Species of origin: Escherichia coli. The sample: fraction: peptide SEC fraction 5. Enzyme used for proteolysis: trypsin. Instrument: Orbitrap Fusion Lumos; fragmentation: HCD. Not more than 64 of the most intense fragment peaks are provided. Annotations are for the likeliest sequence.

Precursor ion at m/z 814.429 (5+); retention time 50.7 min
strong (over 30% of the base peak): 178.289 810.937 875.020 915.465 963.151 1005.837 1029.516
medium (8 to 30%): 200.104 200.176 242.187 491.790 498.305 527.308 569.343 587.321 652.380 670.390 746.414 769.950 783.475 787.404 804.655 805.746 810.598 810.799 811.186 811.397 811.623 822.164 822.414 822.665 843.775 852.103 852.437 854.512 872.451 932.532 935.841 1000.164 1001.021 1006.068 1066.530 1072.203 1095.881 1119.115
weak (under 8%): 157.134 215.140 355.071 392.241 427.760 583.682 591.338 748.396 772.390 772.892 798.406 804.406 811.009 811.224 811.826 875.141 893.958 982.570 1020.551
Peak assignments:
1020.55,y9
1001.02,y18²⁺
748.40,y20³⁺ +NK
805.75,y22³⁺ +GD
872.45,y24³⁺ +SL
915.47,y25³⁺ +E
963.15,y26³⁺ +E(me)
1005.84,y27³⁺ +Q
1029.52,y28³⁺ +A
1072.20,y29³⁺ +Q
1095.88,y30³⁺ +A
498.31,b5
569.34,b6 +A
670.39,b7 +T
783.48,b8 +I
392.24,b8²⁺
854.51,b9 +A
427.76,b9²⁺
982.57,b10 +Q
491.79,b10²⁺
527.31,b11²⁺ +A
591.34,b12²⁺ +Q
652.38,b7-H2O
200.10,internal-AQ
215.14,internal-TI
Proposed peptide: AKNALATIAQAQE(me)ESLGDNKPADDLLNLEGVDRDLAFK (0.15); AKNALATIAQAQEE(me)SLGDNKPADDLLNLEGVDRDLAFK (0.15); AKNALATIAQAQEESLGD(me)NKPADDLLNLEGVDRDLAFK (0.05)
The fragments leave the site open.
Neutral mass: 4067.109 Da